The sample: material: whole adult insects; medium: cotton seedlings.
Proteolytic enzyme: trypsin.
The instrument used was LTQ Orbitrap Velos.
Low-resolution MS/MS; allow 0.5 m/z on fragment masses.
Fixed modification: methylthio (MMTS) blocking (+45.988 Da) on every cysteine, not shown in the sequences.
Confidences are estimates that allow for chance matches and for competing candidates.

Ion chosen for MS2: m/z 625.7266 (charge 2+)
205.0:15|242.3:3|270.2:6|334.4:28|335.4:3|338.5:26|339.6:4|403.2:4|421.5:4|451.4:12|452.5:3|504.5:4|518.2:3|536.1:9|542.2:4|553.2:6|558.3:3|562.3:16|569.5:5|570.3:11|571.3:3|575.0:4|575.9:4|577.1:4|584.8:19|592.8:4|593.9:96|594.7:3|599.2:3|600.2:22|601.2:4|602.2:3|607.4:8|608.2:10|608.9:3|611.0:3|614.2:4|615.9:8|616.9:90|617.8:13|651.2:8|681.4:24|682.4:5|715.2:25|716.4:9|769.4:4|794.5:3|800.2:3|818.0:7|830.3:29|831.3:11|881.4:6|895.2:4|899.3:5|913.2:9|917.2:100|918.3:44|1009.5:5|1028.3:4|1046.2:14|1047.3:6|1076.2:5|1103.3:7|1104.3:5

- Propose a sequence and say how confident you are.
  1. M[+15.9949]GESDDCIYR (99%)

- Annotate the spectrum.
  205.0 → b2
403.2 → b4-H2O
451.4 → y3
452.5 → y3 13C
518.2 → b5-H2O
536.1 → b5
600.2 → y4
601.2 → y4 13C
616.9 → prec-H2O(2+)
651.2 → b6
715.2 → y5
716.4 → y5 13C
800.2 → b7
830.3 → y6
831.3 → y6 13C
895.2 → b8-H2O
899.3 → y7-H2O
913.2 → b8
917.2 → y7
918.3 → y7 13C
1028.3 → y8-H2O
1046.2 → y8
1047.3 → y8 13C
1076.2 → b9
1103.3 → y9
1104.3 → y9 13C

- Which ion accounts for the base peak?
  Ion y7 is the peak at m/z 917.2: the last 7 residues (SDDCIYR), charge 1+.

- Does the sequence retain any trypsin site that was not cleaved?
  Count: 0.

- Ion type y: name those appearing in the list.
  y3, y4, y5, y6, y7, y8 and y9.